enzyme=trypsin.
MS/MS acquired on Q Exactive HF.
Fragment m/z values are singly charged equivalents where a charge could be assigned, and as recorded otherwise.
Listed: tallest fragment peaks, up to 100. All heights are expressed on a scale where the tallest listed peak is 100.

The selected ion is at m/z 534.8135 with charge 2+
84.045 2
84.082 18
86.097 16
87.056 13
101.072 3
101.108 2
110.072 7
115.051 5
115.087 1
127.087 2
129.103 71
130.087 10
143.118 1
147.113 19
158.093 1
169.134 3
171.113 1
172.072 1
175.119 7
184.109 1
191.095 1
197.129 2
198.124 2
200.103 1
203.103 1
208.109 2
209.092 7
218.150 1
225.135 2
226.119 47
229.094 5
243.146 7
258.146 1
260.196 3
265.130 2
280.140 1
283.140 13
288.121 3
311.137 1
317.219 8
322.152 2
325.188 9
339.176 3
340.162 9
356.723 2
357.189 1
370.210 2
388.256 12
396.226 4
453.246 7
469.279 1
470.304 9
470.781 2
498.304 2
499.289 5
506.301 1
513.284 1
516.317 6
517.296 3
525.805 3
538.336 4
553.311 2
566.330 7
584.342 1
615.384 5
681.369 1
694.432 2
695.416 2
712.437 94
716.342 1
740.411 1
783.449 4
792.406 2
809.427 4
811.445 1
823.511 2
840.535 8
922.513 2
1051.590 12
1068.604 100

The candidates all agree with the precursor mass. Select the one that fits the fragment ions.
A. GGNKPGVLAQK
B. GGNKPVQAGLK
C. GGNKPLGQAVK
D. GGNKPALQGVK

Best fit: B
Tally of matched b and y ions: 10 for A, 17 for B, 11 for C and 10 for D.

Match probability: 0.99
Marked peaks: 712.437 [y7]; 129.103 [y1-H2O]; 147.113 [y1]; 84.082 [imm K-NH3]; 86.097 [imm L/I]; 87.056 [a2]; 388.256 [y4]; 130.087 [y1-NH3]; 340.162 [b4-NH3]; 325.188 [internal PVQ]; 840.535 [y8]; 317.219 [y3]; 453.246 [b10-NH3++]; 566.330 [internal PVQAGL]; 516.317 [y5]; 229.094 [b3]; 115.051 [b2]; 499.289 [y5-NH3]; 615.384 [y6]; 396.226 [internal PVQA]; 809.427 [b9]; 525.805 [prec-H2O++]; 101.072 [imm Q]; 339.176 [b4-H2O]; 260.196 [y2]; 792.406 [b9-NH3]; 553.311 [b6]; 695.416 [y7-NH3]; 370.210 [internal QAGL]; 356.723 [y7++]; 101.108 [imm K]; 922.513 [b10]; 84.045 [imm Q-NH3]; 823.511 [y8-NH3]; 357.189 [b4]; 681.369 [b7]; 506.301 [y10++]; 469.279 [y9-NH3++]